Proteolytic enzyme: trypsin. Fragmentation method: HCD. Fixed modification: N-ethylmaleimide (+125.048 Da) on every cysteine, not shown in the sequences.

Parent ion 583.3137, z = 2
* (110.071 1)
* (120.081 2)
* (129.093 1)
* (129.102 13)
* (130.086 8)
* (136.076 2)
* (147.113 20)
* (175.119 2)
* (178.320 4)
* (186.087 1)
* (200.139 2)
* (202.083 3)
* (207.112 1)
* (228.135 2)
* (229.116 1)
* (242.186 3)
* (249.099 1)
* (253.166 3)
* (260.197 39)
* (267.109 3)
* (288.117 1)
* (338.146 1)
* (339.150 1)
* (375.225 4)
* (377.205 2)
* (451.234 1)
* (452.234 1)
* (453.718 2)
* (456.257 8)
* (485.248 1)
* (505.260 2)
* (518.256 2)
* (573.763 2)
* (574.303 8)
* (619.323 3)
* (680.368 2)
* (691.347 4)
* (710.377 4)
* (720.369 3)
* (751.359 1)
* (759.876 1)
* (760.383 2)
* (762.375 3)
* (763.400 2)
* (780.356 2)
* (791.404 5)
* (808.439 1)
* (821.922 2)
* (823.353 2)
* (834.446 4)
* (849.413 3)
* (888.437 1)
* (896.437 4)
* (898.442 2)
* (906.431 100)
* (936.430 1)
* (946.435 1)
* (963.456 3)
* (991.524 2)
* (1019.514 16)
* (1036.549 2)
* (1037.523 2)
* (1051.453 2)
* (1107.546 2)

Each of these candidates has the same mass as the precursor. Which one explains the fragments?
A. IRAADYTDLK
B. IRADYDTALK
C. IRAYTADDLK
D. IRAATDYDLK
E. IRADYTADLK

The answer is IRADYTADLK, option E.

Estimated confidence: 0.99
Fragment assignments:
147.113 y1
260.197 y2
375.225 y3
710.377 y6
896.437 y8
456.257 b4
619.323 b5
720.369 b6
791.404 b7
906.431 b8
453.718 b8^2+
1019.514 b9
129.102 y1-18
130.086 y1-17
242.186 y2-18
518.256 y9-17^2+
253.166 b2-17
991.524 a9
574.303 precursor-18^2+
229.116 internal DL
288.117 internal TAD
136.076 immonium Y